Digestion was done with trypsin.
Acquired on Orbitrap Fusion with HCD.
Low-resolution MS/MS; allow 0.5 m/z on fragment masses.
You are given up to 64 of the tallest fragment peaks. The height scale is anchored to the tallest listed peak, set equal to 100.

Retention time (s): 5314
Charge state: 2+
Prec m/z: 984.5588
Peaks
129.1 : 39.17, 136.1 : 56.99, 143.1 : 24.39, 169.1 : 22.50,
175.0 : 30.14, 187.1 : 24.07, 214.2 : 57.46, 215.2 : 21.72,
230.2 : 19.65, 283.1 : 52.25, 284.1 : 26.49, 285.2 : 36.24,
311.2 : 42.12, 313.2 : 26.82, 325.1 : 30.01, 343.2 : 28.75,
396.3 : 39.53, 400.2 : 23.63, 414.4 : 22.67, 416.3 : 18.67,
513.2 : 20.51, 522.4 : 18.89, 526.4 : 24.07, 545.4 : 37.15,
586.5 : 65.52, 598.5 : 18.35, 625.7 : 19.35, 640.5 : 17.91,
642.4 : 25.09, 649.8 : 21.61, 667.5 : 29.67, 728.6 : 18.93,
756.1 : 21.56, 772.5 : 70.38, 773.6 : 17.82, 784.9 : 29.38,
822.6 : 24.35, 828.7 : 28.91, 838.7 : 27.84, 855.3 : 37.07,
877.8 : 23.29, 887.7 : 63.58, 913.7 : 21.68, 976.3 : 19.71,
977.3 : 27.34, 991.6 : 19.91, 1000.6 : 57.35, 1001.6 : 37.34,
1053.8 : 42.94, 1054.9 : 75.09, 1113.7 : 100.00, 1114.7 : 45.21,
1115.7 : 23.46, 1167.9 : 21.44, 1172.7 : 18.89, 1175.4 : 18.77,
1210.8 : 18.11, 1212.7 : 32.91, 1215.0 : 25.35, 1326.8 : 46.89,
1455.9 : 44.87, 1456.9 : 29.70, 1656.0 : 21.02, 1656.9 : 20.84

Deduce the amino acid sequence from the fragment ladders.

Given a precursor m/z of 984.5588 and a charge of 2+, the neutral mass equals 1967.103 Da.

y series, C-terminal end first, starting from the mass of water plus a proton (19.018):
y1 175.0: +156.0 = R
y3 416.3: +241.3 = a gap (could be K/Q + L/I, in either order)
y4 545.4: +129.1 = E
y6 772.5: +227.1 = a gap (could be A + R, or K/Q + V, or L/I + N, in either order)
y7 887.7: +115.2 = D
y8 1000.6: +112.9 = L/I
y9 1113.7: +113.1 = L/I
y10 1212.7: +99.0 = V
y11 1326.8: +114.1 = N
y12 1455.9: +129.1 = E
y14 1656.0: +200.1 = a gap (could be A + E, or C + P, or L/I + S, or T + V, in either order)
From the last y ion to the intact peptide (MH+): 312.1 = possibly R + R

b series (read from the N-terminus; start 1.007, a proton):
b2 143.1: +142.1 = possibly A + A
b3 214.2: +71.1 = A
b4 313.2: +99.0 = V
b5 400.2: +87.0 = S
b6 513.2: +113.0 = L/I
b7 642.4: +129.2 = E

Putting the steps together: <gap 142.1>AVSLENVLLD<gap 227.1>E<gap 241.3>R. This is not a full sequence. Each L may be isoleucine.

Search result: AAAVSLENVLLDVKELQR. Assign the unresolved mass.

142.1: AA, 142.074 by calculation
227.1: VK, 227.163 by calculation
241.3: LQ, 241.143 by calculation
Peptide mass: 1967.105 Da (calculated).

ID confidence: 99%
Fragment matches: 143.1 is b_2 | 175.0 is y_1 | 214.2 is b_3 | 285.2 is y_2-H2O or a_4 | 313.2 is b_4 | 400.2 is b_5 | 416.3 is y_3 | 513.2 is b_6 | 545.4 is y_4 | 642.4 is b_7 | 728.6 is y_12(2+) | 772.5 is y_6 | 773.6 is y_6+i | 784.9 is y_13(2+) | 828.7 is y_14(2+) | 887.7 is y_7 | 913.7 is y_16(2+) | 1000.6 is y_8 | 1001.6 is y_8+i | 1113.7 is y_9 | 1114.7 is y_9+i | 1212.7 is y_10 | 1326.8 is y_11 | 1455.9 is y_12 | 1456.9 is y_12+i | 1656.0 is y_14 | 1656.9 is y_14+i